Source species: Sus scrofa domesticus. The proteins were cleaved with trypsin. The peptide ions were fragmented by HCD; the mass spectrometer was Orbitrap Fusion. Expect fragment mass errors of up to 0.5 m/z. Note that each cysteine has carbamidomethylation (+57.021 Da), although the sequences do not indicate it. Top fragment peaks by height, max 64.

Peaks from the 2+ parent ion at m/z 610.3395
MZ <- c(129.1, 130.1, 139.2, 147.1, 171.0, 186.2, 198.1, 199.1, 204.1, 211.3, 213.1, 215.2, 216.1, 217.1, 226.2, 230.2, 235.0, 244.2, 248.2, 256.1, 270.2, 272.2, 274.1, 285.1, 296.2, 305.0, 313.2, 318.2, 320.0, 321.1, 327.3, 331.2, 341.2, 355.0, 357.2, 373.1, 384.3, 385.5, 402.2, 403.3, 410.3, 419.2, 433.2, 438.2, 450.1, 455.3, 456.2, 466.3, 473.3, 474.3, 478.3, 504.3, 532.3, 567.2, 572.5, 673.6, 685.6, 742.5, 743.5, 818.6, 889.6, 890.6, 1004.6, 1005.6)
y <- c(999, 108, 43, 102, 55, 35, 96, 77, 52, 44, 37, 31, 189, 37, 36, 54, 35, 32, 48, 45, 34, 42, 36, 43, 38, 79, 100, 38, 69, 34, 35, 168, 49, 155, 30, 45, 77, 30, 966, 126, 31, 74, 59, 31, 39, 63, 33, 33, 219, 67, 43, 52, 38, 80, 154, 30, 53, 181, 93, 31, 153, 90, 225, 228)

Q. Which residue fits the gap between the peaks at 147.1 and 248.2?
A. That is a gap of 101.1, so it matches threonine (T) (residue mass 101.0).

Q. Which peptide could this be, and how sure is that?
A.
1. SKDFGLVAPGTK (prob. 99%)

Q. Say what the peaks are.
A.
147.1,y1
248.2,y2
402.2,y4
473.3,y5
572.5,y6
685.6,y7
742.5,y8
889.6,y9
1004.6,y10
216.1,b2
331.2,b3
478.3,b4
818.6,b8
129.1,y1-H2O
230.2,y2-H2O
384.3,y4-H2O
455.3,y5-H2O
198.1,b2-H2O
313.2,b3-H2O
403.3,y4 13C
474.3,y5 13C
743.5,y8 13C
890.6,y9 13C

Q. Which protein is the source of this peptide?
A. ADAM metallopeptidase domain 7 (A0A8D1X8J8), residues 597 to 608 (shared; other genes: 41).

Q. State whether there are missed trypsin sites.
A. 1, after K2.